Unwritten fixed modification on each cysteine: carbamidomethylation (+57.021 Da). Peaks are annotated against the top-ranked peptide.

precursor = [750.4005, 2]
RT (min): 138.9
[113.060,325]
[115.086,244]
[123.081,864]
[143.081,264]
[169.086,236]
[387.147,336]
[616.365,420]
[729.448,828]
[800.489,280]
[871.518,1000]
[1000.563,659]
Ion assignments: 115.086: a2, 143.081: b2, 387.147: b4, 616.365: y6, 729.448: y7, 800.489: y8, 871.518: y9, 1000.563: y10
Hits:
1) AAEDLEAALGDLLAK - high
Modified residues: none; Calculated monoisotopic mass: 1498.7879 Da; Error: -1.0 ppm; Matched intensity: 74%; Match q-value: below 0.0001

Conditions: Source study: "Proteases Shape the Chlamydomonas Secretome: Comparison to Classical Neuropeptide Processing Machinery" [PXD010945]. This sample is of Chlamydomonas reinhardtii origin. Recorded for this sample: material: soluble secretome of mating gametes; extract: SDS-PAGE gel slice, tryptic digest. Cleaved with trypsin. Instrument of acquisition: Orbitrap Fusion.